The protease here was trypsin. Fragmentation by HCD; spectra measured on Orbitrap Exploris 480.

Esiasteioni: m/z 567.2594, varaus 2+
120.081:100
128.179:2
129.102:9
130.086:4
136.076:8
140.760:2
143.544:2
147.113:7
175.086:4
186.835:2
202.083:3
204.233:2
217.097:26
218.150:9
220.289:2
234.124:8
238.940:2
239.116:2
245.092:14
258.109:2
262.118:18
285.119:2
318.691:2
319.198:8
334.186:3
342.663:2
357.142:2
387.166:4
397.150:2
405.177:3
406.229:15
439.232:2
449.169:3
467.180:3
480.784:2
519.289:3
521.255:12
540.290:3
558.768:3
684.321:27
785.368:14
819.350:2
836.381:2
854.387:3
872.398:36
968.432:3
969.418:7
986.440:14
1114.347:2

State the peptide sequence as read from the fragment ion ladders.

Precursor m/z 567.2594, charge 2+, neutral mass 1132.504 Da.

y fragments, read from the C-terminus, starting with one water and one proton (19.018):
y1 147.113: +128.095 = K
y2 218.150: +71.037 = A
y3 319.198: +101.048 = T
y4 406.229: +87.031 = S
y5 521.255: +115.026 = D
y6 684.321: +163.066 = Y
y7 785.368: +101.047 = T
y8 872.398: +87.030 = S
y9 986.440: +114.042 = N
Subtract the last y ion from the whole peptide (MH+): 147.07 = F

Peptide matched to the spectrum: FNSTYDSTAK, computed mass 1132.504 Da.

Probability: 0.99
Explained peaks:
| m/z | ion |
|---|---|
| 120.081 | Imm-F |
| 129.102 | y1-H2O |
| 130.086 | y1-NH3 |
| 136.076 | Imm-Y |
| 147.113 | y1 |
| 202.083 | NS internal |
| 218.150 | y2 |
| 234.124 | a2 |
| 245.092 | b2-NH3 |
| 262.118 | b2 |
| 319.198 | y3 |
| 342.663 | y6++ |
| 406.229 | y4 |
| 467.180 | STYD internal |
| 521.255 | y5 |
| 684.321 | y6 |
| 785.368 | y7 |
| 854.387 | y8-H2O |
| 872.398 | y8 |
| 968.432 | y9-H2O |
| 969.418 | y9-NH3 |
| 986.440 | y9 |